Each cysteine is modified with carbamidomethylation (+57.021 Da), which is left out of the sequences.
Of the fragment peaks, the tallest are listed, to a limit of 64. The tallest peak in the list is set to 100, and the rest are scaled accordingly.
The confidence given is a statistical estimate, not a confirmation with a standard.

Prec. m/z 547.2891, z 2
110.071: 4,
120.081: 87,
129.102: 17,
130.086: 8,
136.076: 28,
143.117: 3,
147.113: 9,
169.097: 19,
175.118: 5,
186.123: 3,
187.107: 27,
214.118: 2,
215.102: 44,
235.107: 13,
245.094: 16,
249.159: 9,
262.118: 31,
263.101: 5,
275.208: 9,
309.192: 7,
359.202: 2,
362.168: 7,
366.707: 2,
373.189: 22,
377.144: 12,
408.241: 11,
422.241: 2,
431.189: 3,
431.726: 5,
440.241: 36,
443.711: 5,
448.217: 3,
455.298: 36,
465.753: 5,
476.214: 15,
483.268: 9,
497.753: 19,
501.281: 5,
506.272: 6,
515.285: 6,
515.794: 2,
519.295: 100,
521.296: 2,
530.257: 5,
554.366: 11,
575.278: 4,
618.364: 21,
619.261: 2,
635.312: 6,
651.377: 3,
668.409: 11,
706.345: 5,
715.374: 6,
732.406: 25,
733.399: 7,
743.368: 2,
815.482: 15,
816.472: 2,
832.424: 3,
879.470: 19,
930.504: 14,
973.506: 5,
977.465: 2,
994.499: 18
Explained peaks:
y1 +K	147.113
y2 +K	275.208
y3 +M(ox)	422.241
y4 +P	519.295
y5 +V	618.364
y6 +N	732.406
y6++	366.707
y7 +F	879.470
y7++	440.241
y8 +D	994.499
y8++	497.753
b2 +VD	215.102
b3 +F	362.168
b4 +N	476.214
b5 +V	575.278
y1-H2O	129.102
y1-NH3	130.086
y4-CH4SO	455.298
y4-H2O	501.281
y5-CH4SO	554.366
y6-CH4SO	668.409
y6-NH3	715.374
y7-CH4SO++	408.241
y7-NH3++	431.726
y8-CH4SO	930.504
y8-NH3	977.465
y8-CH4SO++	465.753
a2	187.107
a4	448.217
precursor-CH4SO++	515.285
internal-NV-CO	186.123
internal-NV	214.118
internal-DF-CO	235.107
internal-PM(ox)	245.094
internal-FN	262.118
internal-DF	263.101
internal-PM(ox)K	373.189
internal-DFN	377.144
immonium F	120.081
Sequence: VDFNVPM(ox)KK (confidence 99%)
Mods: oxidation on M7
Theoretical neutral mass: 1092.5638 Da
Precursor mass error: -0.1 ppm
Backbone bonds with an ion: 8 of 8
Organism: Homo sapiens
Stretches of unproven order: none

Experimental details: The sample was obtained from Homo sapiens. Recorded for this sample: material: ejaculated spermatozoa. The digest was prepared with trypsin. MS/MS fragmentation: HCD.